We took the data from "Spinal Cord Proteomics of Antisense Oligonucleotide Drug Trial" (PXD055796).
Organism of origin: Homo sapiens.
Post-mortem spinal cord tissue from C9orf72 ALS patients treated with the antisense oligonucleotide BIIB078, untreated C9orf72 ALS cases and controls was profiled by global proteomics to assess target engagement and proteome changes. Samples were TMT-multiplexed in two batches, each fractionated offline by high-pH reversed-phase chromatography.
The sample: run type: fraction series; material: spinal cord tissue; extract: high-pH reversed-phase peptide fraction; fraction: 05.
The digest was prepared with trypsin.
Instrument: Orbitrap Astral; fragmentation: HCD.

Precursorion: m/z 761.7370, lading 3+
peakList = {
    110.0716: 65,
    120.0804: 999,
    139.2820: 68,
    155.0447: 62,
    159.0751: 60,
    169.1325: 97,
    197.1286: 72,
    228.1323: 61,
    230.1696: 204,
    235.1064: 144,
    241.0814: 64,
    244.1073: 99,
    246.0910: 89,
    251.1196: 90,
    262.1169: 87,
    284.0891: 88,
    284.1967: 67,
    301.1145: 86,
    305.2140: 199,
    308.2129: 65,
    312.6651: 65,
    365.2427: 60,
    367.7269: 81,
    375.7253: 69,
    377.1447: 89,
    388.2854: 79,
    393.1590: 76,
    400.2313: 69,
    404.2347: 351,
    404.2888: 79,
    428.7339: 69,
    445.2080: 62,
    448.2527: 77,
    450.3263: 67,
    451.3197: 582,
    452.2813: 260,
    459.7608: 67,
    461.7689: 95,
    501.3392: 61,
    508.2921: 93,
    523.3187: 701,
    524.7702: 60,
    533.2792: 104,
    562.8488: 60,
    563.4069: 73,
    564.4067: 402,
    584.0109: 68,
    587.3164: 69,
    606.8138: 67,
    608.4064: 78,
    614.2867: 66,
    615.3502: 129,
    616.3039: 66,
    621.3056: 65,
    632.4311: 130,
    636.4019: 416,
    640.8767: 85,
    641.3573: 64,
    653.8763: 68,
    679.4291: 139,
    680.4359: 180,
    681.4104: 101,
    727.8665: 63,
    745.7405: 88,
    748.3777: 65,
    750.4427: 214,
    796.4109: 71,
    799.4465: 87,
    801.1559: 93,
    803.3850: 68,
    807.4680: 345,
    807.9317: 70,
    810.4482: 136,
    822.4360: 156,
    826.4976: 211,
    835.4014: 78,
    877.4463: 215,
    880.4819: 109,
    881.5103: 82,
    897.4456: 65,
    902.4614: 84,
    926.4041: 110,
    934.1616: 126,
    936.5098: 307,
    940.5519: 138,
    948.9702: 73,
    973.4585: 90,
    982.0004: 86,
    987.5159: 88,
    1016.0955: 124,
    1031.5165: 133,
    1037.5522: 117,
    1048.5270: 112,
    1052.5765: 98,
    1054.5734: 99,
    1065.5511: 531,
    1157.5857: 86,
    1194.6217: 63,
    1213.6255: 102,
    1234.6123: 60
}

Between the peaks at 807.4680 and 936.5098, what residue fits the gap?
That is a gap of 129.0418, so it matches glutamate (E) (residue mass 129.0426).

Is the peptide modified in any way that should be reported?
Yes, as follows: a TMTpro tag on the N-terminus and a TMTpro tag on K14.

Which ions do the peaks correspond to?
451.3197 is y1, 564.4067 is y2, 679.4291 is y3, 826.4976 is y4, 452.2813 is b1, 523.3187 is b2, 636.4019 is b3, 750.4427 is b4, 807.4680 is b5, 936.5098 is b6, 1065.5511 is b7, 461.7689 is y5-H2O++, 1048.5270 is b7-NH3, 608.4064 is a3, 1037.5522 is a7, 228.1323 is int LN, 246.0910 is int MN, 262.1169 is int NF, 301.1145 is int NGE, 377.1447 is int NFD, 393.1590 is int FMN, 120.0804 is imm(F), 305.2140 is cleaved tag

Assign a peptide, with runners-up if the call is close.
[+304.2071]-FALNGEEFMNFDLK[+304.2071] (very strong, 99%)